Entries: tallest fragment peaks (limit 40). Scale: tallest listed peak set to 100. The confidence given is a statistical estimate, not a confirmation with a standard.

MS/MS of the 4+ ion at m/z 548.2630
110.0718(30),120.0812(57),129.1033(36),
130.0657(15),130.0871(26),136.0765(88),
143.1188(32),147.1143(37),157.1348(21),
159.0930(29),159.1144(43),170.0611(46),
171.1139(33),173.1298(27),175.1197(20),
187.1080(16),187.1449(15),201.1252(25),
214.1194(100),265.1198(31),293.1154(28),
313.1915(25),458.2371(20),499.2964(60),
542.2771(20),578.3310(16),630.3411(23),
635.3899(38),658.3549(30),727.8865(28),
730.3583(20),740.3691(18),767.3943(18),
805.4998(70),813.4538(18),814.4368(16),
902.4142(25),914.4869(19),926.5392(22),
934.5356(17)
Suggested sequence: VTSVGDGDNFHFFHMPGGIR
Probability correct: 90%
Other possibilities: none
Modified residues: none; Elemental formula: C98H140N28O28S; Calculated monoisotopic mass: 2189.0113 Da; Backbone bonds with an ion: 7 of 19; Protein's organism: Saccharomyces cerevisiae; Measured neutral mass: 2189.023 Da
Ions assigned:
110.0718	imm(H)
120.0812	imm(F)
173.1298	a2
175.1197	y1
201.1252	b2
499.2964	y5
630.3411	y6
730.3583	y12 2+
767.3943	y7
902.4142	y16 2+

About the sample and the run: Sample origin: Saccharomyces cerevisiae. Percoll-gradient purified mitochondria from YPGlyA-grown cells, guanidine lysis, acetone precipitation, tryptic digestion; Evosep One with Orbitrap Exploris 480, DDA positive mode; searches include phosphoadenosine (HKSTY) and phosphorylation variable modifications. Experimental condition: material: mitochondria; genotype: wild type; method: Orbitrap Exploris 480, DDA positive mode. Peptides were generated by digestion with trypsin. Spectra were acquired by HCD fragmentation.